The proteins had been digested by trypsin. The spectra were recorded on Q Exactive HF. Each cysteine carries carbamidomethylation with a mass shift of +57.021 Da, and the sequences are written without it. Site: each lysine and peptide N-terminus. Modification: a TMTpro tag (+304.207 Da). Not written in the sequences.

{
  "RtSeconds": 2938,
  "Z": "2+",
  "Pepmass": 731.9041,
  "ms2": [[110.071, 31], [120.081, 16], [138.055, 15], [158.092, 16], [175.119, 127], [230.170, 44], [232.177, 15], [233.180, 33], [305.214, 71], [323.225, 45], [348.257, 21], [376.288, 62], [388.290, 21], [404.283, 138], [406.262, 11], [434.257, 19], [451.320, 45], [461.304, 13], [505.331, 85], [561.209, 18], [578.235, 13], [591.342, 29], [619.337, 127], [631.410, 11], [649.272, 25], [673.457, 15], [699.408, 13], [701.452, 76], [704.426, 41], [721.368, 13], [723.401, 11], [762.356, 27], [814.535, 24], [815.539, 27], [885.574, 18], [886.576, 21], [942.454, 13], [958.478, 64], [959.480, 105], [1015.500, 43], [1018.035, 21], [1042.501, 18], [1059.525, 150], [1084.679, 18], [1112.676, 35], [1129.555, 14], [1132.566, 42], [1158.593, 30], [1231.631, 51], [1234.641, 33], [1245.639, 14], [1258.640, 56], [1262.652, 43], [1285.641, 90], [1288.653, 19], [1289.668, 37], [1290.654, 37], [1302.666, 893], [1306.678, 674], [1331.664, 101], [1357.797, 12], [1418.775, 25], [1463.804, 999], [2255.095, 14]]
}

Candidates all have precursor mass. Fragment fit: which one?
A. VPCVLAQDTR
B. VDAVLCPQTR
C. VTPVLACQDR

Answer: C
b and y ions matched: 3 for A, 3 for B and 11 for C.

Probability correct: 99%
Peak assignments:
158.092 y1-17
175.119 y1
305.214 cleaved tag
376.288 a1
404.283 b1
505.331 b2
561.209 y4-17
578.235 y4
649.272 y5
673.457 a4
701.452 b4
762.356 y6
814.535 b5
885.574 b6
958.478 y8
1042.501 y9-17
1059.525 y9